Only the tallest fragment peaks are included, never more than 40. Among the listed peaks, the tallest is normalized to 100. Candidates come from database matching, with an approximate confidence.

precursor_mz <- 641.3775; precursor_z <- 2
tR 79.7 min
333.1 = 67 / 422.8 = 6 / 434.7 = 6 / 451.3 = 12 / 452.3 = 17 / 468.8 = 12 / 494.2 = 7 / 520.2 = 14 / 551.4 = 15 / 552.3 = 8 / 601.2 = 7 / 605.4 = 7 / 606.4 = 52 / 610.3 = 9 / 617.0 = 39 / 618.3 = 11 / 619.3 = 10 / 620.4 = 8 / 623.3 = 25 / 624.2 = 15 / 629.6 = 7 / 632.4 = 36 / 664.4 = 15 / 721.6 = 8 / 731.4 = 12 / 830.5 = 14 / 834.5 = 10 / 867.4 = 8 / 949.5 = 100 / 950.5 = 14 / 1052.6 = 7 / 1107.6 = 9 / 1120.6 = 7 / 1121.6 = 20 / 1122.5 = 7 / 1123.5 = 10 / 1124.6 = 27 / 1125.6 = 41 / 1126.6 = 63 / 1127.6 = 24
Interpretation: [TMTpro]-FVLGLDGTR [0.99]
Modifications: a TMTpro tag on the N-terminus
Chemical formula: C52[13C]7H97N13[15N]2O16
Calculated mass: 1280.7413 Da
Cleavages seen: 7 of 8
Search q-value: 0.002
Protein: Putative peptidase (KY5_5229c, A0A291QFF3)
Residues: 263-271
Observed mass: 1280.740 Da
Termini: one end was not made by the enzyme
Fragment assignments: {"y3": 333.1, "y6": 618.3, "y7": 731.4, "y8": 830.5, "b1": 452.3, "b2": 551.4, "b3": 664.4, "b4": 721.6, "b5": 834.5, "b6": 949.5, "b8": 1107.6, "y6-NH3": 601.2, "parent-H2O++": 632.4, "b6 isotope": 950.5}

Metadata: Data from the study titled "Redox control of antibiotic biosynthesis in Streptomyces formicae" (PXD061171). The biological source of the sample is Streptomyces formicae. Sample details: material: whole-cell biomass; medium: SFM agar; time: 5 days growth. The digestion used trypsin. Acquisition details: instrument Orbitrap Eclipse, fragmentation CID. Fragments were measured at unit resolution, so match them within 0.5 m/z.